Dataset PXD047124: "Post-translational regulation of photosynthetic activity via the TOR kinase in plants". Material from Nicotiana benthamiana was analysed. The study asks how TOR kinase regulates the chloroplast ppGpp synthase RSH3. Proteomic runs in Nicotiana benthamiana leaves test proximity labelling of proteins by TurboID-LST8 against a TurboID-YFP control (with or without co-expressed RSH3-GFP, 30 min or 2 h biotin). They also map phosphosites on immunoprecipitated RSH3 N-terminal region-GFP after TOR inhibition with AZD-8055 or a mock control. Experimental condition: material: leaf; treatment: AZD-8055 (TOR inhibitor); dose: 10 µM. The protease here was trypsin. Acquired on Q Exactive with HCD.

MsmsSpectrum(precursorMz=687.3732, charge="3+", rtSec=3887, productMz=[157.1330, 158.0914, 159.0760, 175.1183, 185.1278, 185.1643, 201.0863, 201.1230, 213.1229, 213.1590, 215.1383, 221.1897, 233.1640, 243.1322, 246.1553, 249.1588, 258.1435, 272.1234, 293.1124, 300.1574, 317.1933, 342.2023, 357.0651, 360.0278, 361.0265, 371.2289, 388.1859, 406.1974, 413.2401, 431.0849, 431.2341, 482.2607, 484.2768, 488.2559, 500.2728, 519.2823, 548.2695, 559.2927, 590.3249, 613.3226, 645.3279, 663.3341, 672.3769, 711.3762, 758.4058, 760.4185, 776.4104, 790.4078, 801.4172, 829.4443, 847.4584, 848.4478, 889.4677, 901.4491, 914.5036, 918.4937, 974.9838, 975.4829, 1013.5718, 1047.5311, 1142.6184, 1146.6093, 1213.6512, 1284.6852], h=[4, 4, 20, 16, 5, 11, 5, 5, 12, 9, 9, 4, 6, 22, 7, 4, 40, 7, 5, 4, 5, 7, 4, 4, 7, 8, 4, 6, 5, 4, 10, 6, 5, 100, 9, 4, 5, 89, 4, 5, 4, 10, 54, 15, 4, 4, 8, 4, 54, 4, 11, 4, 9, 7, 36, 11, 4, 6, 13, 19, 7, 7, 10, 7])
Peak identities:
* 175.1183 = y1
* 246.1553 = y2
* 317.1933 = y3
* 431.2341 = y4
* 488.2559 = y5
* 559.2927 = y6
* 672.3769 = y7
* 801.4172 = y8
* 914.5036 = y9
* 1013.5718 = y10
* 1142.6184 = y11
* 1213.6512 = y12
* 1284.6852 = y13
* 159.0760 = b2
* 258.1435 = b3
* 371.2289 = b4
* 500.2728 = b5
* 663.3341 = b6
* 776.4104 = b7
* 847.4584 = b8
* 918.4937 = b9
* 1047.5311 = b10
* 1146.6093 = b11
* 158.0914 = y1-NH3
* 482.2607 = b5-H2O
* 645.3279 = b6-H2O
* 758.4058 = b7-H2O
* 829.4443 = b8-H2O
* 157.1330 = int LA-CO
* 185.1278 = int LA
* 185.1643 = int VL-CO
* 201.0863 = int AE
* 213.1590 = int VL
* 215.1383 = int LE-CO
* 243.1322 = int LE
* 272.1234 = int AAE
* 293.1124 = int EY
* 342.2023 = int VLE
* 388.1859 = int LEY-H2O
* 406.1974 = int LEY
* 413.2401 = int AVLE
* 519.2823 = int LEYL
Candidates:
- SAVLEYLAAEVLELAGNAAR [0.99]
Chemical formula: C91H150N24O30
Theoretical neutral mass: 2059.0950 Da
Error: +1.4 ppm
Matched intensity: 84%
Neutral mass: 2059.098 Da
Cleavage: one end was not made by the enzyme
Order not shown by the fragments: S1-A2